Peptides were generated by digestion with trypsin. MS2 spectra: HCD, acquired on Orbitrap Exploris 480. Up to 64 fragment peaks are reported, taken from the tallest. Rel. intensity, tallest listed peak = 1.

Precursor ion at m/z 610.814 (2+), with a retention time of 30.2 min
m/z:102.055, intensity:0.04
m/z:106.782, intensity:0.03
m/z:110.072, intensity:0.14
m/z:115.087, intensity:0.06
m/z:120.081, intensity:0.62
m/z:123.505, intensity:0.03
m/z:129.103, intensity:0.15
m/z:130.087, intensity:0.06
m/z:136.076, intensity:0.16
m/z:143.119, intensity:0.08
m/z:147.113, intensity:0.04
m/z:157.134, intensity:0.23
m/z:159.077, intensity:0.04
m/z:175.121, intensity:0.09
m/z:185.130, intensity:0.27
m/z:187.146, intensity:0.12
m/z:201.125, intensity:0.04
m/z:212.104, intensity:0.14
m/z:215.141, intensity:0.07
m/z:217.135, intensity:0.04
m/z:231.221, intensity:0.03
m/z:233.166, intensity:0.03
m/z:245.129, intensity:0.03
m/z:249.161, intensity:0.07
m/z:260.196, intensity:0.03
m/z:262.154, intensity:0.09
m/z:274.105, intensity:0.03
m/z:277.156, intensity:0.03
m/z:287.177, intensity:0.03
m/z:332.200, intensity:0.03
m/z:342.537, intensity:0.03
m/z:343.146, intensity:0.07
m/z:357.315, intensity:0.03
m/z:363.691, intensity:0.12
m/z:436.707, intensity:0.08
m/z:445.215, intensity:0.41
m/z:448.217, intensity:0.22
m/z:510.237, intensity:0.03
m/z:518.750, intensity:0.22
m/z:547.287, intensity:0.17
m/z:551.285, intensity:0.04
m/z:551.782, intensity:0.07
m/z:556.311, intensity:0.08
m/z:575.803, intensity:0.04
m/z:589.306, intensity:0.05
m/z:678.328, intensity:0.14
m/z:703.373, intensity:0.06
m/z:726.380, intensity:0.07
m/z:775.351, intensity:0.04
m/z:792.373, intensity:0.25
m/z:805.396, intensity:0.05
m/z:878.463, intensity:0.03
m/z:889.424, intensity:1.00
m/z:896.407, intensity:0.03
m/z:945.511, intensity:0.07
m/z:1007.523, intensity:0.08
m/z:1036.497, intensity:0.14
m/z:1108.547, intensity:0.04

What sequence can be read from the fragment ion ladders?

Converting the precursor at m/z 610.814 (2+) to neutral mass gives 1219.613 Da.

The y-ion series, read from the C-terminus, with a start of 19.018 (water plus a proton):
y1 175.121: +156.103 = R
y2 262.154: +87.033 = S
y? 448.217: +186.063 = a gap consistent with W, or A + D, or E + G
y? 547.287: +99.070 = V
y? 678.328: +131.041 = M
y? 792.373: +114.045 = N
y? 889.424: +97.051 = P
y? 1036.497: +147.073 = F
From the last y ion to the intact peptide (MH+): 184.12 = a gap consistent with A + L/I

From a start of one proton (1.007), the b ions read from the N-terminal end:
b2 185.130: +184.123 = a gap consistent with A + L/I
b3 332.200: +147.070 = F

These singly charged ions give only part of the sequence: <184.123>FPNMV<186.063>SR.

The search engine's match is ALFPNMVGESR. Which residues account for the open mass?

184.123: AL, 184.121 by calculation
186.063: GE, 186.064 by calculation
The peptide's calculated mass is 1219.602 Da.

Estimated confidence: 0.99
Assigned peaks: y1 +R at 175.121, y2 +S at 262.154, y4 +GE at 448.217, y5 +V at 547.287, y6 +M at 678.328, y7 +N at 792.373, y8 +P at 889.424, y8²⁺ at 445.215, y9 +F at 1036.497, y9²⁺ at 518.750, b2 +AL at 185.130, b3 +F at 332.200, y2-NH3 at 245.129, y7-NH3 at 775.351, y8-NH3²⁺ at 436.707, y9-NH3²⁺ at 510.237, a2 at 157.134, int PN at 212.104, int GES at 274.105, int PNM at 343.146, imm E at 102.055, imm F at 120.081